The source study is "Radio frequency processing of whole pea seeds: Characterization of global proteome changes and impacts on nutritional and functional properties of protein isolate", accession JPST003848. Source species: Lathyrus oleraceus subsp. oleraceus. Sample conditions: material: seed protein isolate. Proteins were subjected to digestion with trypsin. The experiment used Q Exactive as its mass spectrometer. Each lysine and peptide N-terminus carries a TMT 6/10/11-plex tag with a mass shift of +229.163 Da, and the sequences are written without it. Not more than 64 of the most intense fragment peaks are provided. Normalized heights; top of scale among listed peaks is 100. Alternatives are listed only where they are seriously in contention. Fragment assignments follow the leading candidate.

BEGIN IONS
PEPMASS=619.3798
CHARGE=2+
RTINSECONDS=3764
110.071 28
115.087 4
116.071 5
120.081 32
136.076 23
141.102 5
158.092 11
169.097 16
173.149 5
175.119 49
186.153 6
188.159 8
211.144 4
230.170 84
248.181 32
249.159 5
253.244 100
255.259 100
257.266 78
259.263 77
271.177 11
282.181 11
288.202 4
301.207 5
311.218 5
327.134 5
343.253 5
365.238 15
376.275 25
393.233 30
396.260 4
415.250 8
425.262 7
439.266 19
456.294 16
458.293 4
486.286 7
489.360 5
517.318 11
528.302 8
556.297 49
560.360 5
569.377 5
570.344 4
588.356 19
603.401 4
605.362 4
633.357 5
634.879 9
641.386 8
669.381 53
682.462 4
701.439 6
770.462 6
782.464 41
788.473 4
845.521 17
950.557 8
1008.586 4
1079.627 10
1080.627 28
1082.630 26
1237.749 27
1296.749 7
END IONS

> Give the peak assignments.
175.119 (y1), 288.202 (y2), 456.294 (y4), 569.377 (y5), 682.462 (y6), 845.521 (y7), 393.233 (b1), 556.297 (b2), 669.381 (b3), 782.464 (b4), 950.557 (b6), 158.092 (y1-NH3), 271.177 (y2-NH3), 439.266 (y4-NH3), 365.238 (a1), 528.302 (a2), 641.386 (a3), 1237.749 (parent), 282.181 (int. LPA), 136.076 (imm Y), 230.170 (whole tag)

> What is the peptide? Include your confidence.
#1 YYILPAIR: 99%

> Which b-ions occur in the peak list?
b1, b2, b3, b4 and b6.

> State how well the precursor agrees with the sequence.
That is an error of +1.4 ppm, since the calculated m/z is 619.3789.